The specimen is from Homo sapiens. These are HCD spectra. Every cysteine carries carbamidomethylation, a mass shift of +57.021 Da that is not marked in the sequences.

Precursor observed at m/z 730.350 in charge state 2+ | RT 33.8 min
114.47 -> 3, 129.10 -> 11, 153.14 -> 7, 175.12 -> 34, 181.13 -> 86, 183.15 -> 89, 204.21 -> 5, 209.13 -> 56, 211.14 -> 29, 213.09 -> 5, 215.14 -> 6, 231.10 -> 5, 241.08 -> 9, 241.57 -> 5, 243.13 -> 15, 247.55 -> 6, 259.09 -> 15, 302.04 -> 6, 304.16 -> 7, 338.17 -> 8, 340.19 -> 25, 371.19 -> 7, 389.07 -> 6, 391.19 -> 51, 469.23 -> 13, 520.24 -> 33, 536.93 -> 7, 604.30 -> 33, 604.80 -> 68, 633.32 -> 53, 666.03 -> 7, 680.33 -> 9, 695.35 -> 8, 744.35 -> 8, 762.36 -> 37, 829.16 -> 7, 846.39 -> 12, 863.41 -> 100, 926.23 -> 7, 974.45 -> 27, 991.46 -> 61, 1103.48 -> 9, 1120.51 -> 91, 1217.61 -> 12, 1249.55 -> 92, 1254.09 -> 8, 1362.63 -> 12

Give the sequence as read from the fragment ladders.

The precursor has m/z 730.350 and charge 2+, which gives a neutral mass of 1458.685 Da.

y ions read from the C-terminal end; the starting point is water plus a proton (19.018):
y1 175.12: +156.10 = R
y2 304.16: +129.04 = E
y3 391.19: +87.03 = S
y4 520.24: +129.05 = E
y5 633.32: +113.08 = L/I
y6 762.36: +129.04 = E
y7 863.41: +101.05 = T
y8 991.46: +128.05 = Q
y9 1120.51: +129.05 = E
y10 1249.55: +129.04 = E
y11 1362.63: +113.08 = L/I
What remains between the final y ion and the whole peptide (MH+)? 97.06 = P

b ions, from the N-terminus, starting at a proton (1.007):
b2 211.14: +210.13 = a gap, perhaps L/I + P
b3 340.19: +129.05 = E
b4 469.23: +129.04 = E

Match = PLEEQTELESER, mass (calc.) = 1458.684 Da. The masses do not tell L from I, so that choice is not read from the ladders.

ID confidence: 99%
Ion assignments:
175.12 → y1
183.15 → a2
211.14 → b2
213.09 → internal TE-H2O
215.14 → internal LE-CO
231.10 → internal TE
241.08 → internal EE-H2O
243.13 → internal LE
259.09 → internal EE
304.16 → y2
340.19 → b3
391.19 → y3
469.23 → b4
520.24 → y4
633.32 → y5
680.33 → b6-H2O
744.35 → y6-H2O
762.36 → y6
846.39 → y7-NH3
863.41 → y7
974.45 → y8-NH3
991.46 → y8
1103.48 → y9-NH3
1120.51 → y9
1249.55 → y10
1362.63 → y11